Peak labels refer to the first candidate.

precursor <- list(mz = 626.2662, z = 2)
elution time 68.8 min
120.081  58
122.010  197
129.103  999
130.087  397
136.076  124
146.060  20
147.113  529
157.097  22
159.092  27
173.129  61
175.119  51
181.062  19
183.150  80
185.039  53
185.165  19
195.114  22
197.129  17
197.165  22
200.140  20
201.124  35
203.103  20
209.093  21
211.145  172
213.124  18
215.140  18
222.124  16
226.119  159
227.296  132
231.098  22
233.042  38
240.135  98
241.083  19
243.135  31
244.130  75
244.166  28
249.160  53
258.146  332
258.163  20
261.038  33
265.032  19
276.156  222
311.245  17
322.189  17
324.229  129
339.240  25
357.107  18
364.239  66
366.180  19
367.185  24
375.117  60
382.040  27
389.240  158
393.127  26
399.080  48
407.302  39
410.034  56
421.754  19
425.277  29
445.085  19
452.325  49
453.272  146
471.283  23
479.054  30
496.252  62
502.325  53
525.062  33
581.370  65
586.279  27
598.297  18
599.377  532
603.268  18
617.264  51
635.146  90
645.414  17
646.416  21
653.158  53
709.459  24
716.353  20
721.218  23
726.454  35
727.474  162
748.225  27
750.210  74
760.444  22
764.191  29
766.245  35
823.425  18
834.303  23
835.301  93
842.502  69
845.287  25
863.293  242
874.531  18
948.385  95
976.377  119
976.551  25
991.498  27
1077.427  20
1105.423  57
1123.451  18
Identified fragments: y_1-18 at 129.10 | y_1-17 at 130.09 | y_1 at 147.11 | internal-PL-28 at 183.15 | internal-PL at 211.15 | internal-LE-28 at 215.14 | a_2 at 233.04 | internal-LE at 243.14 | internal-DK at 244.13 | y_2-18 at 258.15 | b_2 at 261.04 | internal-C[+45.9877]D at 265.03 | y_2 at 276.16 | internal-PLL at 324.23 | internal-KPL at 339.24 | y_6(2+) at 364.24 | a_3 at 382.04 | y_3 at 389.24 | internal-C[+45.9877]DK at 393.13 | b_3 at 410.03 | y_7(2+) at 421.75 | internal-KPLL at 452.33 | internal-PLLE at 453.27 | y_8(2+) at 496.25 | y_4 at 502.33 | b_4 at 525.06 | y_5-18 at 581.37 | y_5 at 599.38 | parent-18(2+) at 617.26 | b_5-18 at 635.15 | b_5 at 653.16 | y_6-18 at 709.46 | y_6 at 727.47 | b_6 at 750.21 | a_7 at 835.30 | y_7 at 842.50 | b_7-18 at 845.29 | b_7 at 863.29 | a_8 at 948.39 | b_8 at 976.38 | y_8 at 991.50 | a_9 at 1077.43 | b_9 at 1105.42
Proposed peptide: [-18.0106]-EC[+45.9877]C[+45.9877]DKPLLEK
Est. probability: 90%
Elemental formula: C51H86N12O16S4; Share of listed intensity explained: 73%; From protein: Albumin (ALB, P02769); Protein positions: 300-309; Species: Bos taurus; Measured neutral mass: 1250.518 Da; Residues the ladder does not order: E1-C2

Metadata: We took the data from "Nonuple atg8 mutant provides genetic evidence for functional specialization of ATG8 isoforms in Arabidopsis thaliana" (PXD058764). Origin (species): Arabidopsis thaliana. Enzymatic digestion was performed using trypsin. Spectra from Orbitrap Exploris 480, fragmentation method HCD.